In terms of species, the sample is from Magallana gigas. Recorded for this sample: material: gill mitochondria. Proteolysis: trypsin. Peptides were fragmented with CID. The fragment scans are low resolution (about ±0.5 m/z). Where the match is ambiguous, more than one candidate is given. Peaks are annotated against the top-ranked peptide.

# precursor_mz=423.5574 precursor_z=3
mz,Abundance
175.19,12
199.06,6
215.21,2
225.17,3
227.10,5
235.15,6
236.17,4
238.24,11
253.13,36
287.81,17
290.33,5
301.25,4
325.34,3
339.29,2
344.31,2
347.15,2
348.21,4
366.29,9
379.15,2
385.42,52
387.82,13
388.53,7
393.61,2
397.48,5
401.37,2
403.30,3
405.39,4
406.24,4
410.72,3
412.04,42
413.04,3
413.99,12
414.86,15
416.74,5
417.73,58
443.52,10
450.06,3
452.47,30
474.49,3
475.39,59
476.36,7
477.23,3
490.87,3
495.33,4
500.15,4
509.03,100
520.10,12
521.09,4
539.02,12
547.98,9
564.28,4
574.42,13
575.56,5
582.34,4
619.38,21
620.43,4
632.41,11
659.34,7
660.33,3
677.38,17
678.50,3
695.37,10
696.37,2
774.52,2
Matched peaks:
m/z 175.19: y1 +R
m/z 475.39: y4 +GKD
m/z 238.24: y4++
m/z 574.42: y5 +V
m/z 287.81: y5++
m/z 344.31: y6++ +L
m/z 774.52: y7 +S
m/z 387.82: y7++
m/z 452.47: y8++ +E
m/z 509.03: y9++ +I
m/z 385.42: y10+++ +H
m/z 253.13: b2 +DH
m/z 366.29: b3 +I
m/z 495.33: b4 +E
m/z 582.34: b5 +S
m/z 695.37: b6 +L
m/z 547.98: b10++
m/z 443.52: y8-H2O++
m/z 235.15: b2-H2O
m/z 564.28: b5-H2O
m/z 677.38: b6-H2O
m/z 539.02: b10-H2O++
m/z 225.17: a2
m/z 417.73: parent-H2O+++
m/z 476.36: y4 iso1
m/z 575.56: y5 iso1
m/z 678.50: b6-H2O iso1
m/z 696.37: b6 iso1
Putative peptide: DHIESLVGKDR (confidence 99%)
PTMs: none
Molecular formula: C53H89N17O19
Error: -1.3 ppm
Intensity explained: 69%
Bond coverage: 8 of 10